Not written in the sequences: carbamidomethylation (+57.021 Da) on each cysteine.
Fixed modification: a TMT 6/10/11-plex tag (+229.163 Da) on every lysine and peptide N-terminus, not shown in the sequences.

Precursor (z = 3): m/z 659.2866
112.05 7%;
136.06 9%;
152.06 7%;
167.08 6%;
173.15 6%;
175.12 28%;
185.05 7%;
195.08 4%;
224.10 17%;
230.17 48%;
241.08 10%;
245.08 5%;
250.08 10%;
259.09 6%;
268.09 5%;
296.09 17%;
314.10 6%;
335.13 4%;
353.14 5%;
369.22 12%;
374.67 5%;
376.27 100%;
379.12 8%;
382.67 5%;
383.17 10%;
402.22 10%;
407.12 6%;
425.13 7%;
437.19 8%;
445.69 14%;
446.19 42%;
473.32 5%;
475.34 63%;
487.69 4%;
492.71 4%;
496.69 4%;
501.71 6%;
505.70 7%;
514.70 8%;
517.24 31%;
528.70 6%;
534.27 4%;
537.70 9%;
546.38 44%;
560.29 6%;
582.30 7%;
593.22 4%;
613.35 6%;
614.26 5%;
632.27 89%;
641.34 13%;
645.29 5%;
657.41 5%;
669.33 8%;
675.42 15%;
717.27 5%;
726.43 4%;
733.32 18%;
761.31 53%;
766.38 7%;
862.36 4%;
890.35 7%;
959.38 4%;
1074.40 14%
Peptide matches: {"GDDDEES[Phospho]DEEAVK": 0.99}
Modifications: phosphorylation on S7
Molecular formula: C71[13C]8H125N16[15N]2O38P
Intensity explained: 59%
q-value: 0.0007
Protein's organism: Homo sapiens
Fragment matches: intact tag 230.17, int EE-H2O 241.08, int DE 245.08, int EE 259.09, y1+ 376.27, b2+ 402.22, y2+ 475.34, b3+ 517.24, y3+ 546.38, b4-H2O+ 614.26, b4+ 632.27, y4-H2O+ 657.41, y4+ 675.42, a5+ 733.32, b5+ 761.31, a6+ 862.36, b6+ 890.35, b7-H3PO4+ 959.38, b8-H3PO4+ 1074.40

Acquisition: Taxon: Homo sapiens. The enzyme used for digestion was trypsin. Acquired on Q Exactive.